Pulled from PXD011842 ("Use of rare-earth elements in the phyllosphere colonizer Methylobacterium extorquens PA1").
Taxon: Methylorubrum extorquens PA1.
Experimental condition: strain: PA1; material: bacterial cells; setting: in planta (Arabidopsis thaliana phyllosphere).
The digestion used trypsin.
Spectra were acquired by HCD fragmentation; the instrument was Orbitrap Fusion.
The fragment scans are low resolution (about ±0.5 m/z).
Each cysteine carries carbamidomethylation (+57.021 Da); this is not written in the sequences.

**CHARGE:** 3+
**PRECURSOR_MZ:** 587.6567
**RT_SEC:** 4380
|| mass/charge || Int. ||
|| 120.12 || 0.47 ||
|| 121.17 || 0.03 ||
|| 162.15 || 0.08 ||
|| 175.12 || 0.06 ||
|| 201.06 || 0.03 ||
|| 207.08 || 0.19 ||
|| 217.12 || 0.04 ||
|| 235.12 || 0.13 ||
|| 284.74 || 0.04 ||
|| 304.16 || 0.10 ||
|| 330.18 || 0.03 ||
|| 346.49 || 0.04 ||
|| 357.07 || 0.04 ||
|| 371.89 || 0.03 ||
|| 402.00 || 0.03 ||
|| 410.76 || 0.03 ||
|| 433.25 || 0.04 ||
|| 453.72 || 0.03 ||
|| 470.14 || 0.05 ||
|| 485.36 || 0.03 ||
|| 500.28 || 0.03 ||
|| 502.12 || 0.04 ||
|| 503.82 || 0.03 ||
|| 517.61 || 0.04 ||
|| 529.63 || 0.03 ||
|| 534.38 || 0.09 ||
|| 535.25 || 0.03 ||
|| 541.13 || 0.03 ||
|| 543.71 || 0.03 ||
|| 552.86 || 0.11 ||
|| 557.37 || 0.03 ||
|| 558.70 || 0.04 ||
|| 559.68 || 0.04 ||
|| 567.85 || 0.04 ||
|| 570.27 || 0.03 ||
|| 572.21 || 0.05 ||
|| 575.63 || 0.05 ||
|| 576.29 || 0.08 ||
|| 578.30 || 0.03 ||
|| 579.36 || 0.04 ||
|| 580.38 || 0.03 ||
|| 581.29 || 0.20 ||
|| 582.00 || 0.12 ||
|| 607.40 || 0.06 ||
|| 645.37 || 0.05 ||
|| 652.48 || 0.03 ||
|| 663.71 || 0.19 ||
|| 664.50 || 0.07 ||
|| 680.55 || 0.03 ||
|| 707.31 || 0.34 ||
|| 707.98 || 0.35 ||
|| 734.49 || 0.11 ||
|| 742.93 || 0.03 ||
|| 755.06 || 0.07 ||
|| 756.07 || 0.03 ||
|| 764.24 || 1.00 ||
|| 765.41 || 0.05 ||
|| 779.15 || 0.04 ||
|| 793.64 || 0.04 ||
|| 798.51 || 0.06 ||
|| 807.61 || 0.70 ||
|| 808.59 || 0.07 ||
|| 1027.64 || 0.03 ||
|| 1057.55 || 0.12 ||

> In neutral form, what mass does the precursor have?
First m/z − 1.00728, then × 3: 1759.948 Da.

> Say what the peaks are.
120.12 is imm F; 175.12 is y1; 207.08 is a2; 235.12 is b2; 304.16 is y2; 330.18 is b3-H2O; 433.25 is y3; 534.38 is y4; 535.25 is y4 M+1; 582.00 is precursor-H2O^3+; 607.40 is y10^2+; 645.37 is y5-H2O; 663.71 is y11^2+; 707.31 is y12^2+; 734.49 is y6; 764.24 is y13^2+; 807.61 is y14^2+; 1027.64 is b9; 1057.55 is y9

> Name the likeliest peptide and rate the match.
FSLSLRPILAETEER
Confidence: 0.99